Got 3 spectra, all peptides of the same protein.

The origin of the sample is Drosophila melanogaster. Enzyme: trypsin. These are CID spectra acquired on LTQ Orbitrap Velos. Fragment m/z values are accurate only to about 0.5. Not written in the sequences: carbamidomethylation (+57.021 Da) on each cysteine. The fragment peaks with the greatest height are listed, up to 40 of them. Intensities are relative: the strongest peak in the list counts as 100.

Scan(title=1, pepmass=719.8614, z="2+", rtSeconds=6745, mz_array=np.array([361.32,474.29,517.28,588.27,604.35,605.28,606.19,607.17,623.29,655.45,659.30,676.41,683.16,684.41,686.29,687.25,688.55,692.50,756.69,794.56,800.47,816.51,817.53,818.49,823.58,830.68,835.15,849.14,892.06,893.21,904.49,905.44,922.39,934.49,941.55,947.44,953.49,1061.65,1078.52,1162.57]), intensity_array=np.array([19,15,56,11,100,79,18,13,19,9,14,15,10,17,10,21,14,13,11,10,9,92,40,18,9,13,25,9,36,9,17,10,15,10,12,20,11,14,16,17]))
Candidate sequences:
#1 EFTNMVISGVWR [0.99]
Labelled peaks: y5 (604.35), y7 (816.51), y4 (517.28), y7 13C (817.53), y8 (947.44), y2 (361.32), b5 (623.29), y10 (1162.57), b8-H2O (904.49), b10 (1078.52), b8 (922.39), b4-H2O or y8 2+ (474.29), y9 (1061.65), y11 2+ (655.45)

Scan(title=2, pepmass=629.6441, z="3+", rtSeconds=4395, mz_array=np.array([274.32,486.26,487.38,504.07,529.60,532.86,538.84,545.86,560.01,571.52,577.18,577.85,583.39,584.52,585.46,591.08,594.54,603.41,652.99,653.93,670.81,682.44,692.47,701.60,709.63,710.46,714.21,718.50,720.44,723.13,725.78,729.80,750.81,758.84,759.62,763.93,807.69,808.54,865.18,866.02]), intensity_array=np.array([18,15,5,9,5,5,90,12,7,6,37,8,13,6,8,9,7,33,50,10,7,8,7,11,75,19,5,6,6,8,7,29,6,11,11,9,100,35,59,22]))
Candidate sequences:
#1 GTDPVLVDDKDVM[Oxidation]PDVR [0.99]
Labelled peaks: y14 2+ or b15 2+ (807.69), y14 3+ (538.84), y12 2+ (709.63), y15 2+ (865.18), y11 2+ (652.99), y15 3+ (577.18), y10 2+ (603.41), y2 or b3 (274.32), y4 (486.26), b6 (583.39), y9 2+ (545.86), b13 2+ (701.60), y13 2+ (758.84), b7 (682.44), b13-H2O 2+ (692.47), y10-H2O 2+ (594.54), b6 13C (584.52), y4 13C (487.38)

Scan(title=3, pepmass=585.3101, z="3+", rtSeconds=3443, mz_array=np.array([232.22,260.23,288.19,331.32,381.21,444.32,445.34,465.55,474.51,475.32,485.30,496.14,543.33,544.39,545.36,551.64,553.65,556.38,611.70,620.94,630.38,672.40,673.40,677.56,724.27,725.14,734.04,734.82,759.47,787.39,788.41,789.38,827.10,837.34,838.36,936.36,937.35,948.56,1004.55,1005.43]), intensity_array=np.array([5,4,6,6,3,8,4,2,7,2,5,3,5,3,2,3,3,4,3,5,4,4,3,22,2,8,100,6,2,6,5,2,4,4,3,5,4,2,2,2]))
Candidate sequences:
#1 TWLLEHSKEPESVAK [0.99]
Labelled peaks: y13 2+ (734.04), y12 2+ (677.56), y8 2+ (444.32), y13-H2O 2+ (725.14), b2 (288.19), y11 2+ (620.94), a2 (260.23), y6 (630.38), y14 2+ (827.10), y10 2+ (556.38), y7 (759.47)

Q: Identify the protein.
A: Glucose-6-phosphate isomerase (Pgi, P52029).

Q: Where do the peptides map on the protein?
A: GTDPVLVDDKDVMPDVR (112-128), EFTNMVISGVWR (136-147), TWLLEHSKEPESVAK (231-245).

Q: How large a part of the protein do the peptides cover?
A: Coverage 8% (44/558 residues).